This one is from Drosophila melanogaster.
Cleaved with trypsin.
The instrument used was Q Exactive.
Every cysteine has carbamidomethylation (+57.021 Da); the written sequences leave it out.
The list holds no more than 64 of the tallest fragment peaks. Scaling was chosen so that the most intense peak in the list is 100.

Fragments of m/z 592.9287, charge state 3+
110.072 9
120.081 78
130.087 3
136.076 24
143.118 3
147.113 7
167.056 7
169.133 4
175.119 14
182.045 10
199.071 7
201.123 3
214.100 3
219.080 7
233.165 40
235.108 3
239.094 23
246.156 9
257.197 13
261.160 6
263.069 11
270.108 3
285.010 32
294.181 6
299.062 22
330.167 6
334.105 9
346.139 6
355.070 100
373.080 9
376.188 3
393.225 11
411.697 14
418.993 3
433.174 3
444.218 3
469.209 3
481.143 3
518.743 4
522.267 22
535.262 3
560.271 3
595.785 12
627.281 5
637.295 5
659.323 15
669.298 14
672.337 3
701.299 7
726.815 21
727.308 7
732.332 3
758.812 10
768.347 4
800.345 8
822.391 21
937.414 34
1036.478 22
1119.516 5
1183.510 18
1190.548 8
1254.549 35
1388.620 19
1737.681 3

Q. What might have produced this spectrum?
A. LFDM(ox)AM(ox)VDYHEFAR
Assignment confidence: confident
Competing matches: none

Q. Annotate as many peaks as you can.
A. H immonium (110.072); F immonium (120.081); Y immonium (136.076); y1 (175.119); internal M(ox)A (219.080); a2 (233.165); y2 (246.156); b2 (261.160); internal DM(ox) (263.069); y5^2 (330.167); internal DM(ox)A (334.105); b3 (376.188); y3 (393.225); y6^2 (411.697); internal AM(ox)VD (433.174); y7^2 (469.209); internal DM(ox)AM(ox) (481.143); y8^2 (518.743); y4 (522.267); y5 (659.323); y11-CH4SO^2 (669.298); y11^2 (701.299); y12-CH4SO^2 (726.815); y12^2 (758.812); y6 (822.391); y7 (937.414); y8 (1036.478); y9-CH4SO (1119.516); y9 (1183.510); y10 (1254.549)

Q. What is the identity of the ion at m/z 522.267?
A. The ion observed at m/z 522.267 is y4. It represents the last 4 residues (EFAR), charge 1+.

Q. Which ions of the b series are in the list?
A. b2 and b3.

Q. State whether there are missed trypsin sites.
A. No missed sites.

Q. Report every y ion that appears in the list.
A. y1, y2, y3, y4, y5, y6, y7, y8, y9, y10, y11 and y12.